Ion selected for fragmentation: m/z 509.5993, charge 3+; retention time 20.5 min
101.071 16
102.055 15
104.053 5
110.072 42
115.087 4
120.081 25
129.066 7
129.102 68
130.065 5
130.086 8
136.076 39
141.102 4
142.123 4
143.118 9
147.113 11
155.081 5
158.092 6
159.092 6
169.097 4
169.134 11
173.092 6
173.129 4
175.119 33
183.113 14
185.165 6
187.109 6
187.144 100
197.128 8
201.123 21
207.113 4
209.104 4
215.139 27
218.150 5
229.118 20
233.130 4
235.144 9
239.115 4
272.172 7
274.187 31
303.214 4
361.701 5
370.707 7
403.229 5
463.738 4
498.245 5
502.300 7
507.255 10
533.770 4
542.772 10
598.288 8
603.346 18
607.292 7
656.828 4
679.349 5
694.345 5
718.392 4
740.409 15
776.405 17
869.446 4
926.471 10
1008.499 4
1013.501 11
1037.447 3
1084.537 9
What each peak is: [(175.12, "y1"), (274.19, "y2"), (403.23, "y3"), (502.30, "y4"), (603.35, "y5"), (740.41, "y6"), (370.71, "y6++"), (869.45, "y7"), (926.47, "y8"), (463.74, "y8++"), (1013.50, "y9"), (507.26, "y9++"), (1084.54, "y10"), (542.77, "y10++"), (607.29, "y11++"), (656.83, "y12++"), (215.14, "b2"), (158.09, "y1-NH3"), (361.70, "y6-H2O++"), (498.25, "y9-H2O++"), (533.77, "y10-H2O++"), (598.29, "y11-H2O++"), (197.13, "b2-H2O"), (187.14, "a2"), (173.13, "internal TV-CO"), (183.11, "internal TV-H2O"), (201.12, "internal TV"), (229.12, "internal VE"), (239.12, "internal HT"), (102.06, "immonium E"), (110.07, "immonium H")]
Peptide call: TLVEASGEHTVEVR
Estimated probability: 0.99
Could also be: none in contention
Modifications: none | Molecular formula: C64H107N19O24 | Monoisotopic mass: 1525.7736 Da | Precursor mass error: +1.6 ppm | Intensity explained: 59% | Protein: Lysine-specific demethylase 6B (KDM6B, O15054) | Measured neutral mass: 1525.776 Da

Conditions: This one is from Homo sapiens. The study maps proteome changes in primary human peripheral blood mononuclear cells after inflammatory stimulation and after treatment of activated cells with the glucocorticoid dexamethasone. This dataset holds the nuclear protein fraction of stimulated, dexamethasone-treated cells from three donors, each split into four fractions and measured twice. Sample details: material: peripheral blood mononuclear cells; treatment: inflammatory stimulation plus dexamethasone; extract: nuclear proteins; method: Q Exactive LC-MS/MS. Protease used: trypsin. Frag. method: HCD.